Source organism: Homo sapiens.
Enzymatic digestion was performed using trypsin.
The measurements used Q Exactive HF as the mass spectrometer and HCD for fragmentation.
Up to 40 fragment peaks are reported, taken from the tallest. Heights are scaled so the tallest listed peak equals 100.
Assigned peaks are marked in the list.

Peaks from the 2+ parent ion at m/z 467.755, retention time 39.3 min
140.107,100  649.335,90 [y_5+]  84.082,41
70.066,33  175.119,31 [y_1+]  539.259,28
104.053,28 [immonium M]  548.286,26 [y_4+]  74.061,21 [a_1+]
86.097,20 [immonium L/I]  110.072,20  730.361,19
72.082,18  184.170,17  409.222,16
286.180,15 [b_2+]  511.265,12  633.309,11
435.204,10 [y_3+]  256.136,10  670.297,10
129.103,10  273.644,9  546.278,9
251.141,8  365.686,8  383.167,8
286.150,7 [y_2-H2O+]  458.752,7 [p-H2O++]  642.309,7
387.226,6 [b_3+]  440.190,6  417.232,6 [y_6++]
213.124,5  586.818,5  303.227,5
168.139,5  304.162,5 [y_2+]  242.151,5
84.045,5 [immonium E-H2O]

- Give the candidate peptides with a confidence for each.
  1. TK[Propionyl]TLMER	fairly confident

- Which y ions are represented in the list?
  y1, y2, y3, y4, y5 and y6.

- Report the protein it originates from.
  Protein NOXP20 (FAM114A1, Q8IWE2), residues 252 to 258.

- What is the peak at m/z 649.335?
  For m/z 649.335, the assignment is y_5+: the last 5 residues (TLMER), charge 1+.